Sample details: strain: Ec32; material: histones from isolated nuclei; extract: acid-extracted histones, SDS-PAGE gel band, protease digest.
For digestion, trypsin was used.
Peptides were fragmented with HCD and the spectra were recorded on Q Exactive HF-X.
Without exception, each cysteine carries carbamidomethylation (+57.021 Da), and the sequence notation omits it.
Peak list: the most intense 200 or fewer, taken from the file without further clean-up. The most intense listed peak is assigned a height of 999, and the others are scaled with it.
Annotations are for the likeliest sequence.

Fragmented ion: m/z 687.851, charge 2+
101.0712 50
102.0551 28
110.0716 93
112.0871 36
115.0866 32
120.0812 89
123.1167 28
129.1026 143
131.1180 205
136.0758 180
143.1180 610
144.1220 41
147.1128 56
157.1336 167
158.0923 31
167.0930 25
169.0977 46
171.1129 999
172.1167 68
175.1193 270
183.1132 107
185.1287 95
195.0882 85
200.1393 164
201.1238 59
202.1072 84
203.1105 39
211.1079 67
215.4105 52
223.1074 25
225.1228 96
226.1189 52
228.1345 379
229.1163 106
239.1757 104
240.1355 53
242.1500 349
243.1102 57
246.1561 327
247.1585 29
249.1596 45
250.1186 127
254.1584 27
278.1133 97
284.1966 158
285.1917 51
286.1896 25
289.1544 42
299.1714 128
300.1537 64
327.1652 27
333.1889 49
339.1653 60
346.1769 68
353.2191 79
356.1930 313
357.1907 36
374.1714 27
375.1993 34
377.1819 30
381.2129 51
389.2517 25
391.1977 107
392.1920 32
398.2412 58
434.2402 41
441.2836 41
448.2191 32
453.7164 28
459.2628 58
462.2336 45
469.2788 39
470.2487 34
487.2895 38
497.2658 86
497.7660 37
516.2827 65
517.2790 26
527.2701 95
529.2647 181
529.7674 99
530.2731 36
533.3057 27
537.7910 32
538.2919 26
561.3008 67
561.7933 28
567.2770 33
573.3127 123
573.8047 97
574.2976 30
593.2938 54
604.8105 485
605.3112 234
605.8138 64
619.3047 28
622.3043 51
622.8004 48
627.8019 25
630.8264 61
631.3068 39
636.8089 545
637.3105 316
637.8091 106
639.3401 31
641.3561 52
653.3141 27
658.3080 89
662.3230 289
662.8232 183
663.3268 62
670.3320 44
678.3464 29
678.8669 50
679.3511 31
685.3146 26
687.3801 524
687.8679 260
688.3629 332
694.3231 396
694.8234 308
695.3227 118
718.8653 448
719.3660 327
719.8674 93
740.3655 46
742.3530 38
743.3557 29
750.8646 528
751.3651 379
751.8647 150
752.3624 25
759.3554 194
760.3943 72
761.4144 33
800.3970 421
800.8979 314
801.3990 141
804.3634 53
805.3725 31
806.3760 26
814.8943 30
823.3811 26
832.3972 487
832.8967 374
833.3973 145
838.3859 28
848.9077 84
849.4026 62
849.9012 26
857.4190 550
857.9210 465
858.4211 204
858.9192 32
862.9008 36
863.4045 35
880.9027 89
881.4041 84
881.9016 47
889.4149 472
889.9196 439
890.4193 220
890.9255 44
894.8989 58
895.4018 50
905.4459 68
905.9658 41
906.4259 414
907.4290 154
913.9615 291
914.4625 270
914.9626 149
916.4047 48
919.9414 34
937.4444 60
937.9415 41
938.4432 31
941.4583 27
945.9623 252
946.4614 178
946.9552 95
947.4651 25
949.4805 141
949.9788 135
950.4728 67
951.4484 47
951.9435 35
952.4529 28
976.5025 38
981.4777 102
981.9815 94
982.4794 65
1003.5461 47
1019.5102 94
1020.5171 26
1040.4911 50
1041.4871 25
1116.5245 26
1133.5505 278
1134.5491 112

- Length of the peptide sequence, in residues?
  Number of residues: 12.

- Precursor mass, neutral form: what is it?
  1373.687 Da, found by subtracting 1.00728 from the m/z and multiplying the difference by 2.

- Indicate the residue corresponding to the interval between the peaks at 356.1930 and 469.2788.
  Here the gap is 113.0858, a match for leucine or isoleucine (L/I) with its residue mass of 113.0841.

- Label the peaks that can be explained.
  175.1193 y(1) +R | 333.1889 y(3) +GT | 470.2487 y(4) +H | 527.2701 y(5) +G | 658.3080 y(6) +M | 759.3554 y(7) +T | 906.4259 y(8) +F | 453.7164 y(8)++ | 1019.5102 y(9) +I | 1133.5505 y(10) +N | 567.2770 y(10)++ | 631.3068 y(11)++ +Q | 242.1500 b(2) +LQ | 356.1930 b(3) +N | 469.2788 b(4) +I | 905.4459 b(8) | 158.0923 y(1)-NH3 | 1116.5245 y(10)-NH3 | 622.3043 y(11)-H2O++ | 225.1228 b(2)-NH3 | 339.1653 b(3)-NH3 | 441.2836 a(4) | 101.0712 Q immonium | 110.0716 H immonium | 112.0871 R-NH3 immonium | 120.0812 F immonium | 622.8004 y(11)-H2O++ M+1 | 907.4290 y(8) M+1 | 1020.5171 y(9) M+1 | 1134.5491 y(10) M+1

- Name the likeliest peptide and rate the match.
  LQNIFTMGHGTR [0.99]
Further peaks fit a co-eluting peptide: VALNYLDSQPRPGQM[+15.9949]EAR, charge 3, m/z 687.68; its peaks: 171.1129 b(2) | 246.1561 y(2) | 284.1966 b(3) | 375.1993 y(3) | 398.2412 b(4) | 561.3008 b(5) | 804.3634 y(7)